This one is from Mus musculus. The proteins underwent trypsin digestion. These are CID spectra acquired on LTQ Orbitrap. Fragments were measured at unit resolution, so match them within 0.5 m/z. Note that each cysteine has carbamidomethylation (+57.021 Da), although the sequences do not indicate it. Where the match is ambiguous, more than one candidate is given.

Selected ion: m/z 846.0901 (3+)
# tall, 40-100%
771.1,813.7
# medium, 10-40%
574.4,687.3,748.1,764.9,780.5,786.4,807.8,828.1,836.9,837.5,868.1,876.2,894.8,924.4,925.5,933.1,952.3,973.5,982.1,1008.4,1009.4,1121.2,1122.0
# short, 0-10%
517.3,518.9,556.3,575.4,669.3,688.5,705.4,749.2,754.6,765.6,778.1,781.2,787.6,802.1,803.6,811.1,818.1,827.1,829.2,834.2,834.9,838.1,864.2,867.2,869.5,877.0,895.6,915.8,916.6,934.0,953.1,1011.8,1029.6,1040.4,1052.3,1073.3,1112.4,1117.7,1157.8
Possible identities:
1. AGS[Phospho]PQLDDIRVFQNEVLGTLQR: 99%
Mods: phosphorylation on S3
Molecular formula: C106H175N32O38P
Bonds covered: 12 of 21
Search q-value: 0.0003
Protein match: Translation initiation factor eIF2B subunit epsilon (Eif2b5, Q8CHW4)
Position in protein: 538-559
Protein's organism: Mus musculus
Stretches of unproven order: A1-S3, P4-Q5, R10-Q13, N14-E15, T19-L20, Q21-R22
Peak assignments: 517.3 (y_4) | 574.4 (y_5) | 687.3 (y_6) | 786.4 (y_7) | 1029.6 (y_9) | 780.5 (y_13(2+)) | 836.9 (y_14(2+)) | 894.8 (y_15(2+)) | 952.3 (y_16(2+)) | 1008.4 (y_17(2+)) | 1121.2 (y_19(2+)) | 748.1 (y_19(3+)) | 864.2 (b_8) | 925.5 (b_16(2+)) | 982.1 (b_17(2+)) | 1117.7 (b_20(2+)) | 556.3 (y_5-18) | 828.1 (y_14-18(2+)) | 705.4 (b_13-98(2+)) | 827.1 (b_15-98(2+)) | 916.6 (b_16-18(2+)) | 933.1 (b_17-98(2+)) | 876.2 (b_15(2+) or b_16-98(2+)) | 813.7 (p-98(3+)) | 575.4 (y_5 isotope) | 688.5 (y_6 isotope) | 787.6 (y_7 isotope)